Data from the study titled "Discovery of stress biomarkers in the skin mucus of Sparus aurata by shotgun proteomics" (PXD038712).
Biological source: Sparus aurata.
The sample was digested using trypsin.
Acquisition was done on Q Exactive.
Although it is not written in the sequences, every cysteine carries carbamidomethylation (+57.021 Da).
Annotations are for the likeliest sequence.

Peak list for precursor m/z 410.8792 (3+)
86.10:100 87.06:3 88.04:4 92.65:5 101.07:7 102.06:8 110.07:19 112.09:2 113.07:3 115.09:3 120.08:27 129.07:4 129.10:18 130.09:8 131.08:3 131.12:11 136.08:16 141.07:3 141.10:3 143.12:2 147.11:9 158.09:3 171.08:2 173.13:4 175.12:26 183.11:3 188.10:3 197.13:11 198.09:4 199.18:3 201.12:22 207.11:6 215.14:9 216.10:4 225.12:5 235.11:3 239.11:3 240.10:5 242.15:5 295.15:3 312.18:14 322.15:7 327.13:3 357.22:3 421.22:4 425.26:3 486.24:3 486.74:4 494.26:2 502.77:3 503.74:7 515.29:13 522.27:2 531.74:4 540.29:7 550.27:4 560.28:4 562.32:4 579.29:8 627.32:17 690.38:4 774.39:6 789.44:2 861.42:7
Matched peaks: y1 +R (175.12) | y2 +H (312.18) | y4 +EV (540.29) | y5 +S (627.32) | y6 +F (774.39) | y7 +S (861.42) | b2 +IQ (242.15) | y1-NH3 (158.09) | y2-NH3 (295.15) | y4-H2O (522.27) | y8-H2O^2+ (486.24) | y9-H2O^2+ (550.27) | b2-NH3 (225.12) | int. QS-CO (188.10) | int. QS-H2O (198.09) | int. SF-CO (207.11) | int. QS (216.10) | int. SF (235.11) | immonium L/I (86.10) | immonium Q (101.07) | immonium E (102.06) | immonium H (110.07) | immonium R-NH3 (112.09) | immonium F (120.08) | y8-H2O^2+ isotope (486.74)
Top candidate: IQQSFSEVHR
Match probability: 99%
Mods: none
Molecular formula: C53H83N17O17
Calculated monoisotopic mass: 1229.6153 Da
Precursor mass error: +0.4 ppm
Backbone bonds with an ion: 7 of 9
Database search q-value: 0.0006
Order not fixed by the main ion series: I1-Q2, E7-V8
Further peaks fit a co-eluting peptide: DLNTVQHLHR (3+, m/z 411.56): y3 (425.26) | y4 (562.32) | y5 (690.38) | y6 (789.44)